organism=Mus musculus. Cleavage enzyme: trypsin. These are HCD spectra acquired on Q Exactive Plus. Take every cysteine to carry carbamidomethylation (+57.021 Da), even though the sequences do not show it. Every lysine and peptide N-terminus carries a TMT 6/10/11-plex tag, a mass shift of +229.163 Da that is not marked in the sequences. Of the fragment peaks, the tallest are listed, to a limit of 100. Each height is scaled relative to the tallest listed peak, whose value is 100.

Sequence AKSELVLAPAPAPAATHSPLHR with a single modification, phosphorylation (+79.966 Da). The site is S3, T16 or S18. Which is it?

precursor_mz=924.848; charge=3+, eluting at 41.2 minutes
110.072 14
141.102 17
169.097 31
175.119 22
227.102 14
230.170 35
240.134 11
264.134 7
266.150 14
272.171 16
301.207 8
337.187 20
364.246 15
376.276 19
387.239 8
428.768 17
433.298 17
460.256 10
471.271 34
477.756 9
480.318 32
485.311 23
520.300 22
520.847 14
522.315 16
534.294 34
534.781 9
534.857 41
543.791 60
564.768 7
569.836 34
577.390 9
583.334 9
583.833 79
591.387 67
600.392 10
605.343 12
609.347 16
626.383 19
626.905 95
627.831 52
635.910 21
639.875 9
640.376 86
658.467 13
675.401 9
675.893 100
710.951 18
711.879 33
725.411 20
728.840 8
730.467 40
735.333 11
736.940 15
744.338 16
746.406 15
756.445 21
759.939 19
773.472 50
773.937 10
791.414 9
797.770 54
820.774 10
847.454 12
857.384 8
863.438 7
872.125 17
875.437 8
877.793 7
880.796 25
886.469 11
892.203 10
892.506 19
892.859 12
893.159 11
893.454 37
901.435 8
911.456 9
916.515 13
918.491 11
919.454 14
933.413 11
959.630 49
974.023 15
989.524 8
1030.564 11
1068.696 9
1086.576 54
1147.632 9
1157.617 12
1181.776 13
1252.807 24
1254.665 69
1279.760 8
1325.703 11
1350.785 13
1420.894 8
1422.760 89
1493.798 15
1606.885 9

A modification at S3 accounts for b7(2+) at 640.376, b8(2+) at 675.893 and y14 at 1422.760, whereas one at T16 does not. S3 accounts for b7(2+) at 640.376, b8(2+) at 675.893 and y14 at 1422.760, which S18 cannot do. The modification resides on S3; written in full, AKS(ph)ELVLAPAPAPAATHSPLHR.

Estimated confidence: 99%
Interpreted peaks: 675.893 b8(2+), 626.905 b8-H3PO4(2+), 1422.760 y14, 640.376 b7(2+), 583.833 b6(2+), 1254.665 y12, 591.387 b7-H3PO4(2+), 543.791 y10(2+), 1086.576 y10, 230.170 tag ion, 534.294 b5(2+), 711.879 y14(2+), 169.097 int(AP), 1252.807 b8-H3PO4, 485.311 b5-H3PO4(2+), 175.119 y1, 337.187 int(APAP), 892.506 b13(2+), 759.939 b10(2+), 710.951 b10-H3PO4(2+), 428.768 b4-H3PO4(2+), 141.102 int(AP-CO), 522.315 y4, 609.347 y5, 746.406 y6, 1493.798 y15, 364.246 b3-H3PO4(2+), 266.150 int(PAP), 110.072 immonium H, 1350.785 b8, 658.467 b2, 1181.776 b7-H3PO4, 1157.617 y11, 847.454 y7, 240.134 int(APA), 918.491 y8, 1325.703 y13, 477.756 b4(2+), 1606.885 y16, 989.524 y9, 301.207 b1, 1420.894 b10-H3PO4